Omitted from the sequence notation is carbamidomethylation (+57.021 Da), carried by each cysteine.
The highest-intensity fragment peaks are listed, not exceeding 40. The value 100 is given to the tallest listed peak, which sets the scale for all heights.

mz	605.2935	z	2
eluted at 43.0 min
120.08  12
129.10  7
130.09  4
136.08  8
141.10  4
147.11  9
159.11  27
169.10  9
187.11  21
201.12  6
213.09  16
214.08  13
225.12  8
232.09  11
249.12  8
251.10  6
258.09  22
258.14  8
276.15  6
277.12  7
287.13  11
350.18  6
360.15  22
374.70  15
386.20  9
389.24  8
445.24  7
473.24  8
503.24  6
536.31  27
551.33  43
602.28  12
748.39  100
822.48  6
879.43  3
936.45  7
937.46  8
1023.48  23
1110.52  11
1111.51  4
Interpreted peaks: 147.11: y1 +K, 276.15: y2 +E, 389.24: y3 +L, 536.31: y4 +F, 748.39: y6 +PD, 374.70: y6++, 879.43: y7 +M, 936.45: y8 +G, 1023.48: y9 +S, 1110.52: y10 +S, 187.11: b2 +VS, 129.10: y1-H2O, 130.09: y1-NH3, 258.14: y2-H2O, 503.24: y9-H2O++, 169.10: b2-H2O, 159.11: a2, 213.09: PD internal, 214.08: SSG-H2O internal, 232.09: SSG internal, 360.15: PDF internal, 473.24: PDFL internal, 602.28: PDFLE internal, 120.08: imm. F, 937.46: y8 iso1
Candidate: VSSGMPDFLEK (99%)
Mods: none | Elemental formula: C53H84N12O18S | Precursor error: -1.9 ppm | Intensity explained: 72% | Bond coverage: 9 of 10 | Source protein: StAR-related lipid transfer protein 7, mitochondrial (STARD7, Q9NQZ5) | Position in protein: 307-317 | Order not shown by the fragments: P6-D7

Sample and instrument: The biological material was derived from Homo sapiens. The peptide ions were fragmented by HCD.